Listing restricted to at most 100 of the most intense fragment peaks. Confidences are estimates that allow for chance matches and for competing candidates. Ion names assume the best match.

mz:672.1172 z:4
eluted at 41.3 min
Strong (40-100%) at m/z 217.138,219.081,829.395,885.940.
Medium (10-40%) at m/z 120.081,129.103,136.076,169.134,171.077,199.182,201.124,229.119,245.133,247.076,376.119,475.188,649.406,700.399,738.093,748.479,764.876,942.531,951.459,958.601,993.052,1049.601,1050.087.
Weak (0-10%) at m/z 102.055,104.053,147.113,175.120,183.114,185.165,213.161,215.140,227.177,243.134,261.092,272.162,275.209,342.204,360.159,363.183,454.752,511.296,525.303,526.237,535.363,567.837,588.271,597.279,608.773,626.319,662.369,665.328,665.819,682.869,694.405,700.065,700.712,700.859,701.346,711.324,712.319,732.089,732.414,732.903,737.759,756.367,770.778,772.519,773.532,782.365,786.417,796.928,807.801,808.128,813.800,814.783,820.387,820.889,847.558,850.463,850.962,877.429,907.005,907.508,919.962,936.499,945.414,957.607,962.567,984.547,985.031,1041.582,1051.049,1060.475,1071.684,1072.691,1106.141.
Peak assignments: 147.11 y1; 275.21 y2; 535.36 y4; 649.41 y5; 217.14 y5^3+; 748.48 y6; 962.57 y8; 1049.60 y9; 525.30 y9^2+; 786.42 y14^2+; 850.46 y15^2+; 907.01 y16^2+; 942.53 y17^2+; 993.05 y18^2+; 662.37 y18^3+; 700.07 y19^3+; 1106.14 y20^2+; 737.76 y20^3+; 770.78 y21^3+; 813.80 y22^3+; 247.08 b2; 376.12 b3; 475.19 b4; 588.27 b5; 919.96 b17^2+; 129.10 y1-18; 984.55 y18-17^2+; 219.08 a2; 342.20 internal EVL; 360.16 internal MEV; 102.06 immonium E; 104.05 immonium M; 120.08 immonium F; 700.40 y19^3+ M+1; 738.09 y20^3+ M+1; 850.96 y15^2+ M+1; 907.51 y16^2+ M+1
Candidate: DMEVLLTAIKHDNGVSDVVNFIKK, 99%
Modified residues: none
Molecular formula: C119H197N31O37S
Theoretical neutral mass: 2684.4207 Da
Bonds covered: 17 of 23
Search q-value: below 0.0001
Source protein: ATP/GTP-binding site motif A (P-loop):HypB/UreG, nucleotide-binding:Hydrogenase accessory protein HypB (MMP1520, Q6LX33)
Order not shown by the fragments: D1-M2, H11-V15, F21-I22

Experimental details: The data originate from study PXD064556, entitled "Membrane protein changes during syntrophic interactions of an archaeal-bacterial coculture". The study's record names Nitratidesulfovibrio vulgaris str. Hildenborough and Methanococcus maripaludis S2. Proteins were cut into peptides with trypsin. Setup: Orbitrap Exploris 480, HCD.